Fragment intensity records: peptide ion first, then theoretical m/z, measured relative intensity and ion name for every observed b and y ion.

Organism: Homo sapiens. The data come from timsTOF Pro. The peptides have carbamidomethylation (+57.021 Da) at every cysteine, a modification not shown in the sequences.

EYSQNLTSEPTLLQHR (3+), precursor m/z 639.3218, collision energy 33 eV
* 293.113;62 = b2
* 312.178;42 = y2
* 333.706;98 = y5^2
* 380.145;96 = b3
* 384.230;100 = y6^2
* 432.756;79 = y7^2
* 440.236;66 = y3
* 540.793;76 = y9^2
* 553.320;26 = y4
* 591.317;71 = y10^2
* 647.859;61 = y11^2
* 666.405;46 = y5
* 704.881;59 = y12^2
* 735.331;69 = b6
* 767.452;22 = y6
* 768.910;84 = y13^2
* 864.505;37 = y7
* 993.548;37 = y8
* 1080.580;33 = y9
* 1181.627;48 = y10

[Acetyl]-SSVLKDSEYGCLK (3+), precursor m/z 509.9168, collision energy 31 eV
* 316.150;66 = b3
* 385.181;100 = y6^2
* 420.228;51 = y3
* 526.251;44 = b9^2
* 606.800;85 = y10^2
* 640.312;79 = y5
* 856.387;74 = y7
* 888.431;70 = b8
* 971.414;54 = y8

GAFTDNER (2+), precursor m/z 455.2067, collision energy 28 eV
* 276.134;48 = b3
* 418.204;33 = y3
* 533.231;27 = y4
* 634.279;100 = y5
* 781.348;40 = y6

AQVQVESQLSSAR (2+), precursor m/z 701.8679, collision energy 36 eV
* 246.156;85 = y2
* 299.171;52 = b3
* 333.188;47 = y3
* 420.220;35 = y4
* 427.230;27 = b4
* 526.298;41 = b5
* 533.304;22 = y5
* 748.395;100 = y7
* 877.437;84 = y8
* 976.506;82 = y9
* 983.516;15 = b9
* 1104.564;51 = y10
* 1203.633;44 = y11

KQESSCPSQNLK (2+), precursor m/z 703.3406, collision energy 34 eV
* 386.203;100 = b3
* 686.383;75 = y6
* 720.298;37 = b6
* 846.414;74 = y7
* 904.383;64 = b8
* 1020.478;38 = y9
* 1146.484;30 = b10
* 1149.521;29 = y10
* 1277.579;63 = y11

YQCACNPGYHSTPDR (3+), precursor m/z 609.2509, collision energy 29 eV
* 292.129;24 = b2
* 356.672;20 = y6^2
* 387.199;31 = y3
* 438.204;29 = y7^2
* 452.160;15 = b3
* 466.715;48 = y8^2
* 488.246;42 = y4
* 515.241;81 = y9^2
* 523.197;25 = b4
* 572.263;26 = y10^2
* 575.278;100 = y5
* 652.278;64 = y11^2
* 683.228;26 = b5
* 687.796;64 = y12^2
* 712.337;87 = y6
* 767.812;67 = y13^2
* 768.803;37 = b13^2
* 797.271;15 = b6
* 831.841;26 = y14^2
* 875.401;58 = y7
* 894.323;16 = b7
* 932.422;2 = y8
* 951.345;27 = b8
* 1029.475;52 = y9
* 1143.518;35 = y10
* 1303.548;26 = y11

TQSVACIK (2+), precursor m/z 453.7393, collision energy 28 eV
* 260.197;97 = y2
* 420.228;100 = y3
* 491.265;72 = y4
* 590.333;92 = y5
* 677.365;80 = y6
* 805.424;61 = y7

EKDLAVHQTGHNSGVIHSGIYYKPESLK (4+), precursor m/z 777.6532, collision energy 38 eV
* 373.172;66 = b3
* 570.819;87 = y9^2
* 573.324;44 = y5
* 701.419;100 = y6
* 737.855;88 = b14^2
* 793.420;58 = b7
* 864.483;65 = y7
* 946.499;88 = y17^2
* 1027.546;50 = y8
* 1158.093;71 = y21^2

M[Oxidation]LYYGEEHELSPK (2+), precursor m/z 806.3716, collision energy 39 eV
* 424.190;100 = b3
* 573.324;84 = y5
* 587.253;61 = b4
* 644.275;99 = b5
* 839.426;58 = y7
* 968.468;71 = y8
* 1025.490;80 = y9
* 1188.553;44 = y10

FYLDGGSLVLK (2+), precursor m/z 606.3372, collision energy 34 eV
* 359.265;6 = y3
* 472.349;64 = y4
* 673.424;50 = y7
* 788.451;54 = y8
* 853.409;50 = b8
* 901.535;100 = y9
* 1064.599;44 = y10

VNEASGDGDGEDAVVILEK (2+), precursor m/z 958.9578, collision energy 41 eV
* 343.161;62 = b3
* 389.239;57 = y3
* 414.198;56 = b4
* 501.230;91 = b5
* 502.324;100 = y4
* 558.252;89 = b6
* 601.392;62 = y5
* 673.279;57 = b7
* 845.327;36 = b9
* 886.524;86 = y8
* 1072.589;90 = y10
* 1187.615;33 = y11
* 1217.455;50 = b13
* 1316.524;99 = b14
* 1416.685;61 = y14
* 1503.717;56 = y15

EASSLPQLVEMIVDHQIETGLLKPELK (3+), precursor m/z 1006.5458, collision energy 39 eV
* 288.119;75 = b3
* 486.292;99 = y4
* 488.235;53 = b5
* 826.430;81 = b8
* 860.486;86 = y15^2
* 1047.069;63 = y18^2
* 1153.145;100 = y20^2
* 1265.701;84 = y22^2
* 1266.672;73 = b23^2
* 1322.243;53 = y23^2
* 1409.275;92 = y25^2

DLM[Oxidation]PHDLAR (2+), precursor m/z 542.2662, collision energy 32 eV
* 246.156;8 = y2
* 359.240;27 = y3
* 376.154;18 = b3
* 473.206;12 = b4
* 474.267;10 = y4
* 611.326;21 = y5
* 708.379;100 = y6
* 855.414;15 = y7
* 909.413;9 = b8

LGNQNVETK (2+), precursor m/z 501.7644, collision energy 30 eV
* 377.203;47 = y3
* 413.214;48 = b4
* 476.271;52 = y4
* 590.314;47 = y5
* 718.373;32 = y6
* 832.416;19 = y7
* 889.437;100 = y8